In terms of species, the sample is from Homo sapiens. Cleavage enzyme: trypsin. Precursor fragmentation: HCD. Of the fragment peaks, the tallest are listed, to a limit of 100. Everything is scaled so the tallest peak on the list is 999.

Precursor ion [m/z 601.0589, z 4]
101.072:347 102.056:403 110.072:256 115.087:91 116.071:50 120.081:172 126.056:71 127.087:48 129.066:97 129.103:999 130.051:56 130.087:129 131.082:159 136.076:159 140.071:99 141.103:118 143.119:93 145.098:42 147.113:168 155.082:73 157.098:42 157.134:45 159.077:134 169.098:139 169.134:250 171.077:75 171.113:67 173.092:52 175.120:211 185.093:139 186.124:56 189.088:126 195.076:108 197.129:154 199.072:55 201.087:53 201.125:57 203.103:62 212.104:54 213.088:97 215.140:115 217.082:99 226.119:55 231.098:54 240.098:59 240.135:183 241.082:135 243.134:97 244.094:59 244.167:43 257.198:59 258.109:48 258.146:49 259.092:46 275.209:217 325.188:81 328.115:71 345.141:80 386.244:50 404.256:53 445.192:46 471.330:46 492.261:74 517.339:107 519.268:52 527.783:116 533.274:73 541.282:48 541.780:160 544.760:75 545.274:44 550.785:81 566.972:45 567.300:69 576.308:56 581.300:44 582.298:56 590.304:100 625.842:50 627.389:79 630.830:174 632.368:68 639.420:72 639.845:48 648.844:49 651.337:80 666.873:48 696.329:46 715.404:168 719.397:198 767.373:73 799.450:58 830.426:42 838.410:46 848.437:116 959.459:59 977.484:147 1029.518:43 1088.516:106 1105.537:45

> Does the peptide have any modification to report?
No modifications to list.

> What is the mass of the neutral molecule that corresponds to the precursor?
Applying (m/z − 1.00728) × 4 yields 2400.206 Da.

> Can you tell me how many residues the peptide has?
Its length is 21 residues.

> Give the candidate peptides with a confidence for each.
ETDQKKEAVAPVQEESDLEKK - confident

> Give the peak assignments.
[(101.07, "imm(Q)"), (102.06, "a1"), (129.10, "y1-H2O"), (130.09, "y1-NH3"), (147.11, "y1"), (203.10, "a2"), (213.09, "b2-H2O"), (231.10, "b2"), (257.20, "y2-H2O"), (275.21, "y2"), (325.19, "int(PVQ)"), (328.12, "b3-H2O"), (345.14, "int(TDQ)"), (386.24, "y3-H2O"), (404.26, "y3"), (445.19, "int(ESDL)"), (517.34, "y4"), (541.78, "b10-H2O(2+)"), (544.76, "y9-NH3(2+)"), (550.79, "b10(2+)"), (590.30, "b11-H2O(2+)"), (632.37, "y5"), (639.85, "b12-H2O(2+)"), (648.84, "b12(2+)"), (651.34, "y11(2+)"), (719.40, "y6"), (830.43, "y7-H2O"), (848.44, "y7"), (959.46, "y8-H2O"), (977.48, "y8"), (1029.52, "b9"), (1088.52, "y9-NH3"), (1105.54, "y9")]